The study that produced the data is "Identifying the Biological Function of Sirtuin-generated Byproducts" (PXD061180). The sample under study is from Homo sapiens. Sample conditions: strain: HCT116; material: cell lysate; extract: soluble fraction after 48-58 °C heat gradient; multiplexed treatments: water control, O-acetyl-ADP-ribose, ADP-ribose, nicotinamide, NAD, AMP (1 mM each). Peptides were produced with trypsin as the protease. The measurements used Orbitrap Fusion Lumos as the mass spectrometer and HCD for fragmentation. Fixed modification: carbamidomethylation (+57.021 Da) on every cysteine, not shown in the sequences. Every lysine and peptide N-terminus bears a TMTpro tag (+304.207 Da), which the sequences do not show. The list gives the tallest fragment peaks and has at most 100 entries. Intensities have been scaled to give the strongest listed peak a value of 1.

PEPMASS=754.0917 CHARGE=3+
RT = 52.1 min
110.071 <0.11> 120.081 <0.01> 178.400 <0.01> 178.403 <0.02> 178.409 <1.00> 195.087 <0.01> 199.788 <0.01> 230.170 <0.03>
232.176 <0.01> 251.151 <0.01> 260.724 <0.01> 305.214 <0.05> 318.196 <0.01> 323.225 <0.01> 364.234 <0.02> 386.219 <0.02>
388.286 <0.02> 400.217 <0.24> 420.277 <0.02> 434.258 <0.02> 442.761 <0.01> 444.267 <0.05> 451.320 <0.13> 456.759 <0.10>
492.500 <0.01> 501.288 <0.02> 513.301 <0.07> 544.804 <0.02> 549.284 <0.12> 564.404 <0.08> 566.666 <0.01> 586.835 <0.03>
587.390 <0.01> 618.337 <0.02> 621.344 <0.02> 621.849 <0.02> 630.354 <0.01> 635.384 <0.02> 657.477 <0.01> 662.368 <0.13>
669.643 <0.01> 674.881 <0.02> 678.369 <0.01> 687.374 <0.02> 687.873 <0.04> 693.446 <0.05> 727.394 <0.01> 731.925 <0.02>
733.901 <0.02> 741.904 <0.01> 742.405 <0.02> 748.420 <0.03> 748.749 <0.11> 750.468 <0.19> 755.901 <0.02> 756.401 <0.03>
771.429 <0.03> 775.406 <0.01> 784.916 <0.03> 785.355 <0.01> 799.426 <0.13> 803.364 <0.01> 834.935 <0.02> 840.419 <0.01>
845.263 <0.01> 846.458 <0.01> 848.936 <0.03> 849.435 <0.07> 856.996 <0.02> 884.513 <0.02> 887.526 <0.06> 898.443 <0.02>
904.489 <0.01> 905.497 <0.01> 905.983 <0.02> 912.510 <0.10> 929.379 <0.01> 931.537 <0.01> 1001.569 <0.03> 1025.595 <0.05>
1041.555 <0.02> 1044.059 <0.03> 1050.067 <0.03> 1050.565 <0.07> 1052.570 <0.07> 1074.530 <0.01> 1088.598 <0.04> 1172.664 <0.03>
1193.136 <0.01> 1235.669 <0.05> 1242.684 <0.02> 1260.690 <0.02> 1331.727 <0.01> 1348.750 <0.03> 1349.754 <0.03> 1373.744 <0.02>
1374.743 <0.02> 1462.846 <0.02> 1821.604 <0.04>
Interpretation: EDLHILFSNHGEIK
Assignment confidence: confident
Alternative assignments: none
Molecular formula: C90[13C]14H164N22[15N]4O29 | Bond coverage: 13 of 13 | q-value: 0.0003 | Source protein: Lupus La protein (SSB, P05455) | Taxon: Homo sapiens | Order not shown by the fragments: none
Annotation:
* 110.071 = immonium H
* 120.081 = immonium F
* 195.087 = int. HG
* 251.151 = int. LH
* 305.214 = tag ion
* 364.234 = int. LHI
* 400.217 = b4^2+
* 434.258 = b1
* 444.267 = y5^2+
* 451.320 = y1
* 456.759 = b5^2+
* 501.288 = y6^2+
* 513.301 = b6^2+
* 544.804 = y7^2+
* 549.284 = b2
* 564.404 = y2
* 586.835 = b7^2+
* 618.337 = y8^2+
* 621.344 = b8-H2O^2+
* 621.849 = b8-H2O^2+ M+1
* 630.354 = b8^2+
* 662.368 = b3
* 674.881 = y9^2+
* 678.369 = b9-H2O^2+
* 687.374 = b9^2+
* 693.446 = y3
* 748.420 = parent-NH3^3+
* 750.468 = y4
* 755.901 = b10^2+
* 771.429 = a4
* 775.406 = b11-H2O^2+
* 799.426 = b4
* 840.419 = b12-NH3^2+
* 848.936 = b12^2+
* 884.513 = a5
* 887.526 = y5
* 905.497 = y13-NH3^2+
* 912.510 = b5
* 1001.569 = y6
* 1025.595 = b6
* 1088.598 = y7
* 1172.664 = b7
* 1235.669 = y8
* 1331.727 = y9-NH3
* 1348.750 = y9
* 1349.754 = y9 M+1
* 1373.744 = b9
* 1374.743 = b9 M+1